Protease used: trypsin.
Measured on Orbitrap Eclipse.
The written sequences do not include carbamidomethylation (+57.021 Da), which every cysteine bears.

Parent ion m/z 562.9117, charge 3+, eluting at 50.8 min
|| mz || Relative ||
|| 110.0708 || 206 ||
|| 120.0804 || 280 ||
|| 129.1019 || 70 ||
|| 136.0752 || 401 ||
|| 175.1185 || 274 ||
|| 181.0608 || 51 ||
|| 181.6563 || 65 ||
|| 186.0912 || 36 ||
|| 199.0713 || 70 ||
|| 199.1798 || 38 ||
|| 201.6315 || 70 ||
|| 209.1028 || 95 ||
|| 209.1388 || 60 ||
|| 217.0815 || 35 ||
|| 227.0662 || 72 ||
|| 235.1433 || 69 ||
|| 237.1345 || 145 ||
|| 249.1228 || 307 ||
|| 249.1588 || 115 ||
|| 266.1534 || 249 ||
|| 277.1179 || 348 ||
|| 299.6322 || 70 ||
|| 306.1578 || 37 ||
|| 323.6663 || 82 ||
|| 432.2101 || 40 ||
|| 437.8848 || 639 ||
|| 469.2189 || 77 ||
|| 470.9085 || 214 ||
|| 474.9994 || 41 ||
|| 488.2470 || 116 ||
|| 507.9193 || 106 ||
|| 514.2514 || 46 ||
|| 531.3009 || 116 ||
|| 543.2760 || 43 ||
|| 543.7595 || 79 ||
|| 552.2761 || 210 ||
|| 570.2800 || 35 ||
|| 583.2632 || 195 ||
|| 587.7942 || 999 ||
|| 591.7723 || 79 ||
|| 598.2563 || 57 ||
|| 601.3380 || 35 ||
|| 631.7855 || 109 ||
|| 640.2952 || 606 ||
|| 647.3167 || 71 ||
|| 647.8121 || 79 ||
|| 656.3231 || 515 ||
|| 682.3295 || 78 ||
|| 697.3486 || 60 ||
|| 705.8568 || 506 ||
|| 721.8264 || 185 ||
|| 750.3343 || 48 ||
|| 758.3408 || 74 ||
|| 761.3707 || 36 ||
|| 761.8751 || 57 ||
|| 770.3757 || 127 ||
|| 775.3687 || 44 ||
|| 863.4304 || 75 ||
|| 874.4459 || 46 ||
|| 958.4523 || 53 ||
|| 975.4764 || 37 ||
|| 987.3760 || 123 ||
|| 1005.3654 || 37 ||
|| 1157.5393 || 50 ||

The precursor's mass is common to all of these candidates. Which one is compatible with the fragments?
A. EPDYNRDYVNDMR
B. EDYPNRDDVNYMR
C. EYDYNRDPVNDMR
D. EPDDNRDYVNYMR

EDYPNRDDVNYMR, listed as B.

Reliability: 0.99
Annotation:
175.12 y1
306.16 y2
469.22 y3
583.26 y4
682.33 y5
591.77 y9²⁺
640.30 y10²⁺
721.83 y11²⁺
631.79 y10-NH3²⁺
227.07 b2-H2O
987.38 b8-H2O
217.08 a2
598.26 internal-PNRDD
136.08 imm. Y